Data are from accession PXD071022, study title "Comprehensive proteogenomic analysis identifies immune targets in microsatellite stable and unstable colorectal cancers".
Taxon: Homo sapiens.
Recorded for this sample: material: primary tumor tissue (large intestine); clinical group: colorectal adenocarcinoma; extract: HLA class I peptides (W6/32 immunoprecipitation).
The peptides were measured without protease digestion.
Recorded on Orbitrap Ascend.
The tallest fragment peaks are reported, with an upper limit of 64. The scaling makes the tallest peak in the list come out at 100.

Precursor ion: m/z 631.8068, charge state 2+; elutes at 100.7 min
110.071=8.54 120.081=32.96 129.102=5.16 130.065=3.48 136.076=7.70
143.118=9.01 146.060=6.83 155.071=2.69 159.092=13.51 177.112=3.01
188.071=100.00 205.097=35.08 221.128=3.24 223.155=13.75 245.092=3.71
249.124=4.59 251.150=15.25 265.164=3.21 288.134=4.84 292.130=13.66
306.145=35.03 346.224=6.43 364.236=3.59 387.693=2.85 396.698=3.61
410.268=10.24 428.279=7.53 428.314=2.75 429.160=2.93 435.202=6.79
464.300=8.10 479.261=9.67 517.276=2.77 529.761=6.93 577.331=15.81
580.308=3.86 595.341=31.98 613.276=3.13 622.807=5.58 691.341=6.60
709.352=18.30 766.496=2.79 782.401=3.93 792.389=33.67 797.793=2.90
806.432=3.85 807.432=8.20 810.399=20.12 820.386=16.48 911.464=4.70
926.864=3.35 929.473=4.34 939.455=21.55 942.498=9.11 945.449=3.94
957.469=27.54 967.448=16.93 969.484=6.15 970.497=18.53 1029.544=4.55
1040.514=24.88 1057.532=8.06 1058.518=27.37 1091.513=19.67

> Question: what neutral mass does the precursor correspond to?
1261.599 Da, the result of (m/z minus 1.00728) times 2.

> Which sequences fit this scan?
HILDTETFTW 99%

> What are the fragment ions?
110.071	immonium H
120.081	immonium F
159.092	immonium W
205.097	y1
221.128	internal TF-28
223.155	a2
249.124	internal TF
251.150	b2
288.134	y2-18
306.145	y2
346.224	b3-18
364.236	b3
396.698	b7-18^2
435.202	y3-18
479.261	b4
529.761	b9^2
580.308	b5
622.807	precursor-18^2
691.341	b6-18
709.352	b6
782.401	a7
792.389	b7-18
810.399	b7
929.473	a8
939.455	b8-18
957.469	b8
1040.514	b9-18
1058.518	b9

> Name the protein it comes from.
Kelch domain-containing protein 2 (KLHDC2, Q9Y2U9), residues 196 to 205.

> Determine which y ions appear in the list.
y1 and y2.